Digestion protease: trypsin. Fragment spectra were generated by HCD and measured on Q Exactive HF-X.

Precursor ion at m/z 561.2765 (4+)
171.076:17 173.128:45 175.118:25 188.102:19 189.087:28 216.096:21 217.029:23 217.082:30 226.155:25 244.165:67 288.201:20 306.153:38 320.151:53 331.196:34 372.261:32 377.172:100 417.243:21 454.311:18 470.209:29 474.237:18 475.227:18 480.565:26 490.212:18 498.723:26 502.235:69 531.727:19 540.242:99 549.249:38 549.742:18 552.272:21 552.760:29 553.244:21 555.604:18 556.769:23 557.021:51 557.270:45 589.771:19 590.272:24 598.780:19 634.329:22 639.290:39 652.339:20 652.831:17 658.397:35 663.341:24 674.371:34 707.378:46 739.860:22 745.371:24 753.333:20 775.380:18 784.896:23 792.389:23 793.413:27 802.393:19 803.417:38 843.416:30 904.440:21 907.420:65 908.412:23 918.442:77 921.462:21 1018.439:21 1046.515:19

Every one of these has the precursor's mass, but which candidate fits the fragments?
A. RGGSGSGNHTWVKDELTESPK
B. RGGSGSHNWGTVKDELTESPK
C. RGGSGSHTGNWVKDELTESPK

RGGSGSHNWGTVKDELTESPK, choice B.

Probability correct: 99%
Fragment annotation:
189.087  int. ES-CO
217.082  int. ES
226.155  y_2-H2O
244.165  y_2
320.151  b_7²⁺
331.196  y_3
377.172  b_8²⁺
470.209  b_9²⁺
474.237  a_6
480.565  b_14³⁺
490.212  b_10-NH3²⁺
498.723  b_10²⁺
502.235  b_6
540.242  b_11-H2O²⁺
549.249  b_11²⁺
556.769  prec-H2O⁴⁺
557.021  prec-NH3⁴⁺
557.270  prec-NH3⁴⁺ isotope
589.771  b_12-H2O²⁺
590.272  b_12-NH3²⁺
598.780  b_12²⁺
639.290  b_7
652.339  y_12²⁺
674.371  y_6
745.371  y_13²⁺
753.333  b_8
802.393  y_14²⁺
803.417  y_7
918.442  y_8